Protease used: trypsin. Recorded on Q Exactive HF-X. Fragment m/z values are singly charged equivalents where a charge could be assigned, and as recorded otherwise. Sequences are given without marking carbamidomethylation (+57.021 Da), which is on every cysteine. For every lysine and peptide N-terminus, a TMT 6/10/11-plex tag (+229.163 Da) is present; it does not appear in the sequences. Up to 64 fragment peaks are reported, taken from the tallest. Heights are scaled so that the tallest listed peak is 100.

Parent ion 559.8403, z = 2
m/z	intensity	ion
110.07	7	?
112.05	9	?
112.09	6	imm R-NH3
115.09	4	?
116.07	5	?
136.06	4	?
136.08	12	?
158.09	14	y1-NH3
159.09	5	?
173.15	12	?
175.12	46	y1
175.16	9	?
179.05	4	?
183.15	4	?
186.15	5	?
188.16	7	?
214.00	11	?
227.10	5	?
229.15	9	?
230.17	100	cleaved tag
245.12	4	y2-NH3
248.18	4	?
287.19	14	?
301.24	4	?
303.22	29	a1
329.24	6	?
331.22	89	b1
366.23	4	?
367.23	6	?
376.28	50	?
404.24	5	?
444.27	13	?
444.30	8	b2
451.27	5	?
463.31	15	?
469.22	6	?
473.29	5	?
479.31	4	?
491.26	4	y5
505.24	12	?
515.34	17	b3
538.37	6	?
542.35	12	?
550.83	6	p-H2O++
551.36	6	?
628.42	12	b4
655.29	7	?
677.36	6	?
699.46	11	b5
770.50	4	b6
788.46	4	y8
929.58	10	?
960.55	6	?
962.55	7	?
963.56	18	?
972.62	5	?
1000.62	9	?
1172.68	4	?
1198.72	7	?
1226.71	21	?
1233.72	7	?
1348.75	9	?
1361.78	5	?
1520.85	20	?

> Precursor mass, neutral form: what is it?
1117.666 Da, from (m/z − 1.00728) × 2.

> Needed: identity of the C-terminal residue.
R = arginine.

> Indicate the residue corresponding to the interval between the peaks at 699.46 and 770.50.
Observed difference: 71.04. Matching residue: alanine (A). Residue mass: 71.04.

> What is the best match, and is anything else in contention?
TLALAASSR (prob. 98%)

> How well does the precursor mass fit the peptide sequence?
Calculated m/z: 559.8402; error: +0.2 ppm.

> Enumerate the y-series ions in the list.
y1, y5 and y8.